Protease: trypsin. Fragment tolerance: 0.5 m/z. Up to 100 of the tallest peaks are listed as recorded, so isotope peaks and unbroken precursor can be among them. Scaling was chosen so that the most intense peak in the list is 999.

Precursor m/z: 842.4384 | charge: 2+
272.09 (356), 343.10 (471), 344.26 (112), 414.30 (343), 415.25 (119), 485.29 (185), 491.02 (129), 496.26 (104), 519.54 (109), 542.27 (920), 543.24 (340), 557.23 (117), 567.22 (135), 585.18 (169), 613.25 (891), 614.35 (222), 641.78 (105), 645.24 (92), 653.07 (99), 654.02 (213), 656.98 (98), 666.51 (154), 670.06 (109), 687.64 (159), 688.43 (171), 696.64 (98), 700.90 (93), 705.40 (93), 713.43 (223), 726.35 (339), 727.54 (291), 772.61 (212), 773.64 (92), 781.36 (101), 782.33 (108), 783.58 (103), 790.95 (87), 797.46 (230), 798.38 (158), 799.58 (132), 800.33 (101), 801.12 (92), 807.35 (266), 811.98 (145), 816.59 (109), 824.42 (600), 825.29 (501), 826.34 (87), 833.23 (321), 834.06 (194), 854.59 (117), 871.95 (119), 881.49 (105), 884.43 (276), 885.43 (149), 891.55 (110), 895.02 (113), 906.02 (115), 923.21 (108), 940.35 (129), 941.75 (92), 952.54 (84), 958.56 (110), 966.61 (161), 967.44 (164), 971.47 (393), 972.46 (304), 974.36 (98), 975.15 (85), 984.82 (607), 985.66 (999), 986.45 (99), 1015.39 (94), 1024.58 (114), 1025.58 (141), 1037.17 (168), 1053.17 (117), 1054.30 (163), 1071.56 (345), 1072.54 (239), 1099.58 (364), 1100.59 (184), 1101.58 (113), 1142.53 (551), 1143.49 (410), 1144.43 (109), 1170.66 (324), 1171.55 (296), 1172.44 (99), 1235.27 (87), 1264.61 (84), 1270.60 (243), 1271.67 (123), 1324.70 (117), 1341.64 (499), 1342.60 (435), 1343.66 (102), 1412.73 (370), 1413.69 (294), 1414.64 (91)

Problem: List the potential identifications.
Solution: EAEALAQSSAIAGAAAPR
Certainty: confident, 99%
Other contenders: none close

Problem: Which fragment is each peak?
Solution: 272.09 y2, 343.10 y3, 414.30 y4, 415.25 y4 13C, 485.29 y5, 496.26 b5-H2O, 542.27 y6, 543.24 y6 13C, 557.23 a6, 567.22 b6-H2O, 585.18 b6, 613.25 y7, 614.35 y7 13C, 713.43 b7, 726.35 y8, 782.33 b8-H2O, 797.46 y9, 800.33 b8, 833.23 parent-H2O++, 884.43 y10, 885.43 y10 13C, 940.35 b10-H2O, 958.56 b10, 971.47 y11, 972.46 y11 13C, 1071.56 b11, 1072.54 b11 13C, 1099.58 y12, 1100.59 y12 13C, 1142.53 b12, 1143.49 b12 13C, 1170.66 y13, 1171.55 y13 13C, 1270.60 b14, 1271.67 b14 13C, 1341.64 b15, 1342.60 b15 13C, 1412.73 b16, 1413.69 b16 13C

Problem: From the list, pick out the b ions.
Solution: b6, b7, b8, b10, b11, b12, b14, b15 and b16.

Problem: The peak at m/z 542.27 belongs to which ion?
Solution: The peak at m/z 542.27 belongs to y6, i.e. the last 6 residues (GAAAPR), charge 1+.

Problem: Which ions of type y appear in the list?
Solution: y2, y3, y4, y5, y6, y7, y8, y9, y10, y11, y12 and y13.

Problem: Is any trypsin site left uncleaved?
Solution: No, none.